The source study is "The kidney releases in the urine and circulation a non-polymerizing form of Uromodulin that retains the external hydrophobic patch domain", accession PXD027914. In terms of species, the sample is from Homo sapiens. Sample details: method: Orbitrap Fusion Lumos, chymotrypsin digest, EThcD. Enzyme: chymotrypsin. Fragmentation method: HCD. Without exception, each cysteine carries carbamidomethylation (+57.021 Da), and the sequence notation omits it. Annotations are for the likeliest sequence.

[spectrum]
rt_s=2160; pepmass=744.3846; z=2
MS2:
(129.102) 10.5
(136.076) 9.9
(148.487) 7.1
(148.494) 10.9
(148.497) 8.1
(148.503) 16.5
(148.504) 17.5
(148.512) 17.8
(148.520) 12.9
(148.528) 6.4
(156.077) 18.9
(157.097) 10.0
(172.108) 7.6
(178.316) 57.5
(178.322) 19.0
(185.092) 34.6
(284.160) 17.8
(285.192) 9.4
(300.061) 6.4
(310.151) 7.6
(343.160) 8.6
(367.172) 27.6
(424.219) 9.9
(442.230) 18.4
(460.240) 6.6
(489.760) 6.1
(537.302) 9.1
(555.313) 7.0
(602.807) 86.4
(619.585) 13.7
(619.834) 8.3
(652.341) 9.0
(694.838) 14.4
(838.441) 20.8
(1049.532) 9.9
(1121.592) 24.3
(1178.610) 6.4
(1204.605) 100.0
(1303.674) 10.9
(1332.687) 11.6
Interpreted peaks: 156.077 y1, 310.151 y3, 367.172 y4, 489.760 y10^2, 1204.605 y12, 602.807 y12^2, 1303.674 y13, 652.341 y13^2, 185.092 b2, 284.160 b3, 1121.592 b11, 1178.610 b12, 1332.687 b14, 157.097 a2
Peptide call: SPVPEGVRLADGPGH
Match probability: 0.90
Mods: none; Elemental formula: C64H102N20O21; Calculated mass: 1486.7528 Da; Explained intensity: 52%; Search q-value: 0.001; Species: Homo sapiens; Precursor neutral mass: 1486.755 Da; Cleavage: one end was not made by the enzyme; Stretches of unproven order: S1-P2, P4-E5, G6-D11, P13-G14